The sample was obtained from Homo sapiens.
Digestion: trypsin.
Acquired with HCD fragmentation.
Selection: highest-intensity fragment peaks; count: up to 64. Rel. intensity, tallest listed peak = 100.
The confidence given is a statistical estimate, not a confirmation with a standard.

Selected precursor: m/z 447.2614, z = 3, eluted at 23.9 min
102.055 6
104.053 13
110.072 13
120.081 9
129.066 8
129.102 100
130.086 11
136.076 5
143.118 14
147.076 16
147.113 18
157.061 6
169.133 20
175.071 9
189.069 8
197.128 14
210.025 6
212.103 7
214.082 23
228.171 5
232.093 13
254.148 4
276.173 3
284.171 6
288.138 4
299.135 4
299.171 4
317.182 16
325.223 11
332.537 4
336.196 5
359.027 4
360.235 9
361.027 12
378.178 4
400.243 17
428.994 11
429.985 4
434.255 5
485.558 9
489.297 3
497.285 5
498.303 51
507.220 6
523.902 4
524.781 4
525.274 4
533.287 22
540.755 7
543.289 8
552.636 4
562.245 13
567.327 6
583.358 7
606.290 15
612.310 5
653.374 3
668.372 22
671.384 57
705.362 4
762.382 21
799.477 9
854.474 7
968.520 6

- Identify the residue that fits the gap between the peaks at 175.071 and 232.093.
  The match is glycine (G): gap 57.022, residue mass 57.021.

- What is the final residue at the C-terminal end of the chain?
  Lysine, K.

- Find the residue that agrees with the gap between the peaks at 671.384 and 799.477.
  The peaks are 128.093 apart, matching lysine (K) with residue mass 128.095.

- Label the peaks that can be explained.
  y1+ = 147.113; y3+ = 360.235; y6+ = 671.384; y6++ = 336.196; y7+ = 799.477; y7++ = 400.243; y9++ = 498.303; y11++ = 583.358; b2+ = 175.071; b3+ = 232.093; y1-H2O+ = 129.102; y1-NH3+ = 130.086; b2-H2O+ = 157.061; b3-H2O+ = 214.082; a2+ = 147.076; int PVK = 325.223; int PVN[Deamidated]GR = 525.274

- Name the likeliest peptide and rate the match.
  SSGIPVKPVN[Deamidated]GRK - 90%

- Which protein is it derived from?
  Neuron navigator 1 (NAV1, Q8NEY1), residues 634 to 646.